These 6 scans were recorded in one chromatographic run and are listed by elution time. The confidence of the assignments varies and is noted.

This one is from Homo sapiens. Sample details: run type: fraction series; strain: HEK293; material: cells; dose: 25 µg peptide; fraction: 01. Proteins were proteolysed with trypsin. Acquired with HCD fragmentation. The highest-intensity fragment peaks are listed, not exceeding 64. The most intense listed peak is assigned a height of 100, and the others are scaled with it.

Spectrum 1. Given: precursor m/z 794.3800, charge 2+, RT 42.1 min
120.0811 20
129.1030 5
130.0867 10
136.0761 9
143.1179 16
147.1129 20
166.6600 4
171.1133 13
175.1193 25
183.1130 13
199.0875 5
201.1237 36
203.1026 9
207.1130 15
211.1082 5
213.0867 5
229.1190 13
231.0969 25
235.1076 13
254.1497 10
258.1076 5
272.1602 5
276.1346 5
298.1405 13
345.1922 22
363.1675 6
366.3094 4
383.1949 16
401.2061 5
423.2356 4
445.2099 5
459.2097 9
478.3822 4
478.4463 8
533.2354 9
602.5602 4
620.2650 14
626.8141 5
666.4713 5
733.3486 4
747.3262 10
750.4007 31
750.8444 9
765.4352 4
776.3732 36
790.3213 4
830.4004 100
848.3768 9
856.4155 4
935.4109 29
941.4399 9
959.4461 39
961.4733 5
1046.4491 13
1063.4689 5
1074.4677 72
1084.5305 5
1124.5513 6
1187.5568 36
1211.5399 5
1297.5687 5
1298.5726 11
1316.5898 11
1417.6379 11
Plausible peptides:
1. AVTELN(+0.98)EPLSNEDR (near certain)
Ions assigned: 143.1179 a2; 171.1133 b2; 175.1193 y1; 183.1130 internal VT-H2O; 201.1237 internal VT; 203.1026 internal TE-CO; 213.0867 internal TE-H2O; 229.1190 internal LN(+0.98); 231.0969 internal TE; 254.1497 b3-H2O; 272.1602 b3; 383.1949 b4-H2O; 401.2061 b4; 459.2097 internal TELN(+0.98); 533.2354 y4; 620.2650 y5; 733.3486 y6; 830.4004 y7; 941.4399 y8-H2O; 959.4461 y8; 1074.4677 y9; 1187.5568 y10; 1298.5726 y11-H2O; 1316.5898 y11; 1417.6379 y12

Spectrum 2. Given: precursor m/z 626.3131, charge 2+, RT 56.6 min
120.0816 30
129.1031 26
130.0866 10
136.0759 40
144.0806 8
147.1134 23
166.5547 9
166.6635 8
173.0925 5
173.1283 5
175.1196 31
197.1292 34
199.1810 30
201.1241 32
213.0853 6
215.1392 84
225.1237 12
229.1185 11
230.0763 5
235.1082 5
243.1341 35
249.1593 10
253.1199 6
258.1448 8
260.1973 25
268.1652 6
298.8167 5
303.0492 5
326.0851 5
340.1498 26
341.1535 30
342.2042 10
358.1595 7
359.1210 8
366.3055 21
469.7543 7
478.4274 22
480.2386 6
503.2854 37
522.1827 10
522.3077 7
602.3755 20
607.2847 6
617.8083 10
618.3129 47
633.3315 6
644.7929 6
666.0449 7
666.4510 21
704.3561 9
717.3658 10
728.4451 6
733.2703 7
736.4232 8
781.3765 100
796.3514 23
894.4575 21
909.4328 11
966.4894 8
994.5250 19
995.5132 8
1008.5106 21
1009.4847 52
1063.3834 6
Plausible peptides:
1. ELDLYDNQ(+0.98)IK (toss-up)
2. ELDLYDN(+0.98)QIK (toss-up)
Ions assigned for the leading candidate: 129.1031 y1-H2O; 130.0866 y1-NH3; 136.0759 Y immonium; 147.1134 y1; 201.1241 internal LD-CO; 215.1392 a2; 225.1237 b2-H2O; 229.1185 internal LD; 230.0763 internal DN; 243.1341 b2; 260.1973 y2; 340.1498 b3-H2O; 342.2042 internal LDL; 358.1595 b3; 359.1210 internal DNQ(+0.98); 503.2854 y4; 522.1827 internal YDNQ(+0.98); 618.3129 y5; 781.3765 y6; 894.4575 y7; 1009.4847 y8

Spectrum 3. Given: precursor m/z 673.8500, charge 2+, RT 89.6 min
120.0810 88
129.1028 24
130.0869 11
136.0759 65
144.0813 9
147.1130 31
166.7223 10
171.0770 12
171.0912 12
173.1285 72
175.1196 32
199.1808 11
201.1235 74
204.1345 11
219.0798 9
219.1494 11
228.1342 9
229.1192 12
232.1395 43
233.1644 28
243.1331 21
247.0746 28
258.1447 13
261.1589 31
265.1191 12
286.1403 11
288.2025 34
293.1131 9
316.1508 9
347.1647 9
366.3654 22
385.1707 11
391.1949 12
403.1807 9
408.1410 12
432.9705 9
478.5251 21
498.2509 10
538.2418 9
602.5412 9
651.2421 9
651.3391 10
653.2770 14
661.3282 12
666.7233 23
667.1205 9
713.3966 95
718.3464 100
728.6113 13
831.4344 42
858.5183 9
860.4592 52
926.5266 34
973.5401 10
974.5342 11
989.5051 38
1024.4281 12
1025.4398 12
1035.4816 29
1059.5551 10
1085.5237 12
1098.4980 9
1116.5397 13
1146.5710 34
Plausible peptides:
1. SISDLIGSLNN(+0.98)GR (near certain)
Ions assigned: 173.1285 a2; 175.1196 y1; 201.1235 b2; 232.1395 y2; 258.1447 internal IGS; 316.1508 internal ISD; 347.1647 y3; 385.1707 b4-H2O; 403.1807 b4; 498.2509 b5-H2O; 661.3282 y6; 718.3464 y7; 831.4344 y8; 1059.5551 y10; 1146.5710 y11

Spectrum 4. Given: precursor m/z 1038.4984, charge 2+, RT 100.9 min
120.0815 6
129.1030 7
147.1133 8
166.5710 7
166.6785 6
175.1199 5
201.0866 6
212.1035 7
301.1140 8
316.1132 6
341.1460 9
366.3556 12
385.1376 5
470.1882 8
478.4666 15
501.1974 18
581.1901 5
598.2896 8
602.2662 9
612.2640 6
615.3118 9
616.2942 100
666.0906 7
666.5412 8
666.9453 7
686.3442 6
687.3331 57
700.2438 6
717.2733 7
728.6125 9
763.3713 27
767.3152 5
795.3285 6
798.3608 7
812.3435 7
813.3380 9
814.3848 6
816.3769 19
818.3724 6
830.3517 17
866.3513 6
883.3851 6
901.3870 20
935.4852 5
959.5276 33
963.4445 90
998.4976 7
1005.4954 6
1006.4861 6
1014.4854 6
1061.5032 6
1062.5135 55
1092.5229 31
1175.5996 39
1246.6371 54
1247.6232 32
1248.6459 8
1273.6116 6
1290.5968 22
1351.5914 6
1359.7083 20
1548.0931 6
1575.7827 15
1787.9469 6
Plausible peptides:
1. AEDNADTLALVFEAPN(+0.98)QEK (toss-up)
2. AEDNADTLALVFEAPNQ(+0.98)EK (toss-up)
Ions assigned for the leading candidate: 120.0815 F immonium; 129.1030 y1-H2O; 147.1133 y1; 201.0866 b2; 301.1140 internal DNA; 316.1132 b3; 341.1460 internal PN(+0.98)Q; 470.1882 internal PN(+0.98)QE; 501.1974 b5; 598.2896 y5-H2O; 615.3118 y11-NH3++; 616.2942 y5; 687.3331 y6; 700.2438 b7-NH3; 717.2733 b7; 798.3608 y7-H2O; 812.3435 b8-H2O; 813.3380 b8-NH3; 816.3769 y7; 830.3517 b8; 883.3851 b9-H2O; 901.3870 b9; 963.4445 y8; 1014.4854 b10; 1062.5135 y9; 1175.5996 y10; 1246.6371 y11; 1359.7083 y12; 1575.7827 y14

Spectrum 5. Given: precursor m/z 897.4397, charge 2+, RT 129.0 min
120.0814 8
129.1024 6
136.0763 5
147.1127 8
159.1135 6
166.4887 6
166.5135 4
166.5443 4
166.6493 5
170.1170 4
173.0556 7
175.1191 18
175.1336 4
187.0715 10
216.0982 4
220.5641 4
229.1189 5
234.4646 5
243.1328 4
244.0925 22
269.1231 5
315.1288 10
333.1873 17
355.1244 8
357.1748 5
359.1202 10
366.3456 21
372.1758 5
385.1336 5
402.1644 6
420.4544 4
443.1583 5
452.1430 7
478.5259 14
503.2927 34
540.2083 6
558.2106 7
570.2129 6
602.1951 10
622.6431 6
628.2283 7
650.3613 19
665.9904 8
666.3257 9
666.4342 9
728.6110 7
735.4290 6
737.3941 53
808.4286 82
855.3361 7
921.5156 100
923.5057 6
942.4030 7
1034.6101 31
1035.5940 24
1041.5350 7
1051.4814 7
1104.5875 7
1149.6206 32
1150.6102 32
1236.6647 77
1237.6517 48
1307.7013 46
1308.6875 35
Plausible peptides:
1. GDADQASN(+0.98)ILASFGLSAR (near certain)
Ions assigned: 120.0814 F immonium; 173.0556 b2; 175.1191 y1; 187.0715 internal DA; 216.0982 a3; 229.1189 internal N(+0.98)I; 244.0925 b3; 315.1288 internal ADQ; 333.1873 y3; 359.1202 b4; 402.1644 internal DQAS; 503.2927 y5; 540.2083 b6-H2O; 558.2106 b6; 628.2283 b7-NH3; 650.3613 y6; 737.3941 y7; 808.4286 y8; 921.5156 y9; 1034.6101 y10; 1149.6206 y11; 1236.6647 y12; 1307.7013 y13

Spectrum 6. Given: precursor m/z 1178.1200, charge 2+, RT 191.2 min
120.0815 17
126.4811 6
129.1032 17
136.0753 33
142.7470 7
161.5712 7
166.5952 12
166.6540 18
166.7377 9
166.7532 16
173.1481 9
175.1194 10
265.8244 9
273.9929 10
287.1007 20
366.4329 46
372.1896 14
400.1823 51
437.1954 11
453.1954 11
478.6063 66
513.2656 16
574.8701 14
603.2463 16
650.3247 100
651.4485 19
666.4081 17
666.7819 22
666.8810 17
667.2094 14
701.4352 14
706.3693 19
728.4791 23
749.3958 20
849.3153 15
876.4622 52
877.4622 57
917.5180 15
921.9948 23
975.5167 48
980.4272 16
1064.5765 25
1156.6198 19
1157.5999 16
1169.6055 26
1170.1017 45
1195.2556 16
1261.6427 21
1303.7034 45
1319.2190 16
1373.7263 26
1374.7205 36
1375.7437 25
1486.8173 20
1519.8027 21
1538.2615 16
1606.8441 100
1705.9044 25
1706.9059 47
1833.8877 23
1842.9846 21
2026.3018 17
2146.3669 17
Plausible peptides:
1. (+43.01)-ENILHVSENVIFTDVNSILR (near certain)
Ions assigned: 120.0815 F immonium; 175.1194 y1; 287.1007 b2; 372.1896 a3; 400.1823 b3; 513.2656 b4; 650.3247 b5; 701.4352 y6; 749.3958 b6; 917.5180 y8; 921.9948 y16++; 1064.5765 y9; 1169.6055 precursor-NH3++; 1170.1017 precursor-NH3++ iso1; 1373.7263 y12-NH3; 1374.7205 y12-NH3 iso1; 1519.8027 y13; 1606.8441 y14; 1705.9044 y15; 1706.9059 y15 iso1; 1842.9846 y16